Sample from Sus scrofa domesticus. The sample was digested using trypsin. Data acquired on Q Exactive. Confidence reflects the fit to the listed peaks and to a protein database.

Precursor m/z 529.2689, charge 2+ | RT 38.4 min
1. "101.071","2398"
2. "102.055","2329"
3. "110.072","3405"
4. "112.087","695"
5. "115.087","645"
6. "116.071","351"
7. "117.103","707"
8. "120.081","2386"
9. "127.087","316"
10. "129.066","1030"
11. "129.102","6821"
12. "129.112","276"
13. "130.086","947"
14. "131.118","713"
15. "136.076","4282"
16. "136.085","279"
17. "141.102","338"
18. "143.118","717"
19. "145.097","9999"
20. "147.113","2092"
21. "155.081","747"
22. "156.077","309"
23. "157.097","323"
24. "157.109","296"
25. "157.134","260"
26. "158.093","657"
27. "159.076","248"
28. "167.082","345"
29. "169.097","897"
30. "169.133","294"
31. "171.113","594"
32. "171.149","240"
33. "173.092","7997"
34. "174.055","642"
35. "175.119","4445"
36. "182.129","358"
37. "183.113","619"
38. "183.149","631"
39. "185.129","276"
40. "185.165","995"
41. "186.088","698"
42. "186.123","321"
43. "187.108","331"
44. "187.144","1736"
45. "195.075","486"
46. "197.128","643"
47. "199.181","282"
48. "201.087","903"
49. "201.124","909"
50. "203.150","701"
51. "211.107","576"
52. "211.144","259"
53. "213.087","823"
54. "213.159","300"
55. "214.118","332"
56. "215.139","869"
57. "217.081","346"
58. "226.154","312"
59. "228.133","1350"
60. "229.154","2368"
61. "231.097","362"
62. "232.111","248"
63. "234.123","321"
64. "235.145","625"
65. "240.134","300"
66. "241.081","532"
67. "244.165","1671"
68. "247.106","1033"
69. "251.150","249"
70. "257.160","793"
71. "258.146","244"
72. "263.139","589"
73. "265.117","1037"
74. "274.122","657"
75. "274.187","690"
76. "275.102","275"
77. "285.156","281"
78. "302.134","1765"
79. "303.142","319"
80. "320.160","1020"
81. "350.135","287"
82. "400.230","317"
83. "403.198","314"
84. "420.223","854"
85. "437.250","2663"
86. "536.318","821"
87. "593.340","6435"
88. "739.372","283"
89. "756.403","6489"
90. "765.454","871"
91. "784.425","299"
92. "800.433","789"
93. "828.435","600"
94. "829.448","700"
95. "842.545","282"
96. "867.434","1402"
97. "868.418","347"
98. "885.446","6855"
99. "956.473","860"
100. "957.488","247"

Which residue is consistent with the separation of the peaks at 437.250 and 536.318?
Taking the difference yields 99.068, in agreement with valine (V), residue mass 99.068.

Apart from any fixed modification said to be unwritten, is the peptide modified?
None to report.

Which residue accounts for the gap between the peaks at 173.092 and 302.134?
Gap of 129.042 observed, consistent with residue mass 129.043 for glutamate (E).

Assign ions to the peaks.
ion	m/z
Imm-E	102.06
Imm-R-NH3	112.09
internal-GV-CO	129.10
Imm-R	129.11
Imm-Y	136.08
a2	145.10
b2-H2O	155.08
internal-GV	157.10
y1-H2O	157.11
y1-NH3	158.09
b2	173.09
y1	175.12
internal-AE	201.09
internal-VY-CO	235.15
y2-NH3	257.16
internal-VY	263.14
y2	274.19
b3	302.13
internal-YGV	320.16
internal-EYG	350.14
y3-NH3	420.22
y3	437.25
y4	536.32
y5	593.34
y6-NH3	739.37
y6	756.40
y7-H2O	867.43
y7-NH3	868.42
y7	885.45

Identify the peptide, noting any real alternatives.
TAEYGVYVR
Reliability: 0.99

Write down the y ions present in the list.
y1, y2, y3, y4, y5, y6 and y7.

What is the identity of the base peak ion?
m/z 145.097: a2, the first 2 residues (TA), charge 1+, minus CO.